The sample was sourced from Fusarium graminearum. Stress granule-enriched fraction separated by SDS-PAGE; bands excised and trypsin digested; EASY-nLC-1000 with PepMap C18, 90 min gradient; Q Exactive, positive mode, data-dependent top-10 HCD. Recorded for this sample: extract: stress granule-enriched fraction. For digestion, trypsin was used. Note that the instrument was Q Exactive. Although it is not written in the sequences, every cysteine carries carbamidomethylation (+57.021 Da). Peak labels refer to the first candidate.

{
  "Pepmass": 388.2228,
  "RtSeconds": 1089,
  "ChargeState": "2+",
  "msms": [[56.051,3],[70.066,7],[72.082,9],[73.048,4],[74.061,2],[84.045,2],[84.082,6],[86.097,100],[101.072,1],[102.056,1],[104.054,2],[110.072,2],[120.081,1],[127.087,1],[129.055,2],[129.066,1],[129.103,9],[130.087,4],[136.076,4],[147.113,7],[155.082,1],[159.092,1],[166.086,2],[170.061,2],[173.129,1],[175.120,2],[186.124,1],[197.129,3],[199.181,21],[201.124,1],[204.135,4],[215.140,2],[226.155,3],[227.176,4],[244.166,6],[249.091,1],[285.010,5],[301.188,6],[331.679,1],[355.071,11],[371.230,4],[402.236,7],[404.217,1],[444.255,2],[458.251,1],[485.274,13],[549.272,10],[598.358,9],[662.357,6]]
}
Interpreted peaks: 147.113 [y1 +K], 244.166 [y2 +P], 301.188 [y3 +G], 402.236 [y4 +T], 549.272 [y5 +M(ox)], 662.357 [y6 +L], 331.679 [y6^2+], 227.176 [b2 +LL], 129.103 [y1-H2O], 130.087 [y1-NH3], 226.155 [y2-H2O], 485.274 [y5-CH4SO], 598.358 [y6-CH4SO], 199.181 [a2], 127.087 [int(GP-CO)], 155.082 [int(GP)], 249.091 [int(M(ox)T)], 70.066 [imm(P)], 74.061 [imm(T)], 84.082 [imm(K-NH3)], 86.097 [imm(L/I)], 104.054 [imm(M)]
Assignment: LLM(ox)TGPK
Conf.: 0.99
Modified residues: oxidation on M3
Molecular formula: C34H62N8O10S
Theoretical neutral mass: 774.4310 Da
Precursor error: +0.1 ppm
Matched intensity: 75%
Order not fixed by the main ion series: none